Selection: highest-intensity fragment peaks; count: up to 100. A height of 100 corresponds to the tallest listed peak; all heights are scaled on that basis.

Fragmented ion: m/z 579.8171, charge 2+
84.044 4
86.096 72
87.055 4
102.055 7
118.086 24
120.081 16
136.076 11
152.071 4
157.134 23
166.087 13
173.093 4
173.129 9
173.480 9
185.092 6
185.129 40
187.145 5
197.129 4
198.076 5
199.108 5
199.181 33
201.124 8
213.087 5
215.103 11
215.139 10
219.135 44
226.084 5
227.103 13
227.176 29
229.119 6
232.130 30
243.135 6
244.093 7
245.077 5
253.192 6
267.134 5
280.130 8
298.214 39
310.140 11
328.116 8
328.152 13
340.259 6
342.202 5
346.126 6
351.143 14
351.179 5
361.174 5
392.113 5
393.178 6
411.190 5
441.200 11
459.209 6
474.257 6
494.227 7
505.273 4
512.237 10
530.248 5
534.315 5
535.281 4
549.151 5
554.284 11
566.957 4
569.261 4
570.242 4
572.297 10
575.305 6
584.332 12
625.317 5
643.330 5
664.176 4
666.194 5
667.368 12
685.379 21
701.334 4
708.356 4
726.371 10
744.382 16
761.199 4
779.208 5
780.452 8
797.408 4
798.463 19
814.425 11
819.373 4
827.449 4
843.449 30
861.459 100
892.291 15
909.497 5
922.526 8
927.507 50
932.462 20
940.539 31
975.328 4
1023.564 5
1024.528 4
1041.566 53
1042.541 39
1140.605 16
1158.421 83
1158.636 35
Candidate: IILDETLENV, 99%
Molecular formula: C51H87N11O19 | Theoretical neutral mass: 1157.6180 Da | Mass error: +1.4 ppm | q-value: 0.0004 | Measured neutral mass: 1157.620 Da
Peak labels: 118.086 y1; 232.130 y2; 361.174 y3; 474.257 y4; 575.305 y5; 819.373 y7; 932.462 y8; 227.176 b2; 340.259 b3; 584.332 b5; 685.379 b6; 798.463 b7; 927.507 b8; 215.103 y2-NH3; 667.368 b6-H2O; 780.452 b7-H2O; 909.497 b8-H2O; 1024.528 b9-NH3; 199.181 a2; 1158.636 precursor; 328.116 int(DET-H2O); 342.202 int(ILD); 346.126 int(DET); 459.209 int(LDET); 84.044 imm. E-H2O; 86.096 imm. L/I; 87.055 imm. N; 102.055 imm. E
Likely interfering peptide: ALIPETTTLTV (2+, m/z 579.84): 185.129 b2; 219.135 y2; 298.214 b3; 534.315 y5; 827.449 b8; 861.459 y8; 940.539 b9

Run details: organism=Homo sapiens. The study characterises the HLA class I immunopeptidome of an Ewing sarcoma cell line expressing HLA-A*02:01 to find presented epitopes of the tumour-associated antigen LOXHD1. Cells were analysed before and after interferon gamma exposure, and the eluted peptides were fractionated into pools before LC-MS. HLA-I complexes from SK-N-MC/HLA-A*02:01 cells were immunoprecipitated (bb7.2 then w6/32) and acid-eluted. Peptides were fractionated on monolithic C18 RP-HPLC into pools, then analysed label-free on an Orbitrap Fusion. Sample details: run type: fraction series; strain: SK-N-MC expressing HLA-A*02:01; material: cells; health: Ewing sarcoma; treatment: untreated; extract: HLA class I peptides (bb7.2 immunoprecipitation); fraction: 5. Digestion protocol: none (no protease). The mass spectrometer was Orbitrap Fusion.